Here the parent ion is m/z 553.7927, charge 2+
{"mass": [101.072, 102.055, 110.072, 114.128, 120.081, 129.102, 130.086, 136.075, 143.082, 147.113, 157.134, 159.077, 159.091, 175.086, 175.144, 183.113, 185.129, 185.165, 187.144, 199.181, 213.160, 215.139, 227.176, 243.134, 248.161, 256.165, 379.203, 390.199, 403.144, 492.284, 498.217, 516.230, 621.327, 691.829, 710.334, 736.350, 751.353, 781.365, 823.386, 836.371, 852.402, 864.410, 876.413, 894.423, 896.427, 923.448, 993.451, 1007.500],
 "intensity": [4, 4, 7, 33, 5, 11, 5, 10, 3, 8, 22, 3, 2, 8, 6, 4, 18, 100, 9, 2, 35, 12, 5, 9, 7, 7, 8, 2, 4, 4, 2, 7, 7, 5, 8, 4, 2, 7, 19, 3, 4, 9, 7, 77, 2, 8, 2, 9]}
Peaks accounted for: {"147.113": "y1 +K", "248.161": "y2 +T", "379.203": "y3 +M", "492.284": "y4 +L", "621.327": "y5 +E", "736.350": "y6 +D", "823.386": "y7 +S", "894.423": "y8 +A", "1007.500": "y9 +I", "213.160": "b2 +VI", "129.102": "y1-18", "130.086": "y1-17", "876.413": "y8-18", "185.165": "a2", "157.134": "internal IA-28", "159.077": "internal AS", "185.129": "internal IA", "215.139": "internal EL-28", "243.134": "internal EL", "403.144": "internal ASDE", "102.055": "immonium E"}
Peptide call: VIASDELMTK - 99%
Calculated mass: 1105.5689 Da; Share of listed intensity explained: 69%; Backbone bonds with an ion: 9 of 9; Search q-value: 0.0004; Precursor neutral mass: 1105.571 Da

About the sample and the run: The proteins were cleaved with trypsin. Instrument for these spectra: Q Exactive.